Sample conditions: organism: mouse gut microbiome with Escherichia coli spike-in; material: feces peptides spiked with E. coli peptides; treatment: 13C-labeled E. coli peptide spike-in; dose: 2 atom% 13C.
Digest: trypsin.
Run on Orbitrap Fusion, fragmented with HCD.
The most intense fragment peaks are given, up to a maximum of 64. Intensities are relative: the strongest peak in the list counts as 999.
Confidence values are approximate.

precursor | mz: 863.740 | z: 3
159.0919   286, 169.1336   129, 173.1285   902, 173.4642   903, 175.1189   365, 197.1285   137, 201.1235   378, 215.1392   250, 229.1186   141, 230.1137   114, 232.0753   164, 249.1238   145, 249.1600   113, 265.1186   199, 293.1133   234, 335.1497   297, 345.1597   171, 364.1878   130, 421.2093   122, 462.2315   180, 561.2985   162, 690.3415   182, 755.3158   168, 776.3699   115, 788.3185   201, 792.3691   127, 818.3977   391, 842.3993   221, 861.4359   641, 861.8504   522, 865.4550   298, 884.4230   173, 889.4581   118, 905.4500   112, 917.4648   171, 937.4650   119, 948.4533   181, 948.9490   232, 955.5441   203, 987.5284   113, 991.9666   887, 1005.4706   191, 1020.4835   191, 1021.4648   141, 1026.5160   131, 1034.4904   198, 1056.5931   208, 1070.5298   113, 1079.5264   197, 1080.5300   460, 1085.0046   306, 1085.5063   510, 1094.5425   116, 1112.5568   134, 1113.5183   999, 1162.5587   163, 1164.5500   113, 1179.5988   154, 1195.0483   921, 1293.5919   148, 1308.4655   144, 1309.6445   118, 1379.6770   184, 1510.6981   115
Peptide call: SLYGWSQTRPTYEAMQEVTGER [0.99]
Molecular formula: C112H169N31O38S | Bond coverage: 13 of 21 | Stretches of unproven order: S1-L2, T8-R9, P10-E13, A14-M15, T19-E21
Matched peaks: y19 2+ (1113.5183) | y20 2+ (1195.0483) | a2 (173.1285) | y17 2+ (991.9666) | y18 2+ isotope (1085.5063) | y7 (818.3977) | b2 (201.1235) | y1 (175.1189) | y18 2+ (1085.0046) | W immonium (159.0919) | internal YE (293.1133) | y16 2+ isotope (948.9490) | internal TY (265.1186) | b9 (1079.5264) | y9 (1020.4835) | y6 (690.3415) | y16 2+ (948.4533) | y4 (462.2315) | y15 2+ (884.4230) | y5 (561.2985) | internal EV (229.1186) | b3 (364.1878) | b4 (421.2093) | b13-H2O 2+ (776.3699) | y13 (1510.6981) | internal QT (230.1137)